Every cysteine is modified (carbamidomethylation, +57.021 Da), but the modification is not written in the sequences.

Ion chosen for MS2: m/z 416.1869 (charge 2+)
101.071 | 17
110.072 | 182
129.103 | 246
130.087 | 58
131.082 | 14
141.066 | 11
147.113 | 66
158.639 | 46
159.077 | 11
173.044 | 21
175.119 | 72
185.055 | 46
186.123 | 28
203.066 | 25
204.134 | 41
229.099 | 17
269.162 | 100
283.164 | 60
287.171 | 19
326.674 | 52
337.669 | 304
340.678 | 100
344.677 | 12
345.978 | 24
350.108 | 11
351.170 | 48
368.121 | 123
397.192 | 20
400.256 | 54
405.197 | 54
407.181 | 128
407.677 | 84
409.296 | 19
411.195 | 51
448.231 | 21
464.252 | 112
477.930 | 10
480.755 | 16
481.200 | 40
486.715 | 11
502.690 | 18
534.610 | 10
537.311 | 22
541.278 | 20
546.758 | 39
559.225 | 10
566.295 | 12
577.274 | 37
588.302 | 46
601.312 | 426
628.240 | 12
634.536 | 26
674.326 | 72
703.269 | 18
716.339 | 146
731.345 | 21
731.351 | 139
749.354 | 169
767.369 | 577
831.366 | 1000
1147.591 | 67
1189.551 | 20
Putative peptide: DDHLM[+15.9949]GK (confidence 99%)
Formula: C33H54N10O13S
Share of listed intensity explained: 54%
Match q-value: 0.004
Precursor neutral mass: 830.359 Da
Fragment matches:
- H immonium, 110.07
- y1-H2O, 129.10
- y1-NH3, 130.09
- y1, 147.11
- y2-H2O, 186.12
- a2, 203.07
- y2, 204.13
- y3-CH4SO, 287.17
- b3-H2O, 350.11
- y3, 351.17
- b3, 368.12
- y4-CH4SO, 400.26
- precursor-H2O++, 407.18
- precursor-NH3++, 407.68
- y4, 464.25
- b4, 481.20
- y5-CH4SO, 537.31
- y5, 601.31
- b5, 628.24
- y6, 716.34
- precursor, 831.37

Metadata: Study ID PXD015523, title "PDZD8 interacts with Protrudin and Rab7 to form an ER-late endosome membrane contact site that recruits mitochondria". The sample was prepared from Homo sapiens. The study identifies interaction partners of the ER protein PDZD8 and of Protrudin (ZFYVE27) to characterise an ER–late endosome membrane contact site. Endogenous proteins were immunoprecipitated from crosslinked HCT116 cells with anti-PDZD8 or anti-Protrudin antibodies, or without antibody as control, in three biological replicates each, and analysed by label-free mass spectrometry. The sample: strain: HCT116; material: cells; treatment: DSP crosslinking; extract: immunoprecipitation, on-bead tryptic digest. Peptides were generated by digestion with trypsin. Instrument of acquisition: Q Exactive Plus. Charge deconvolution was applied to those fragments whose charge was readable.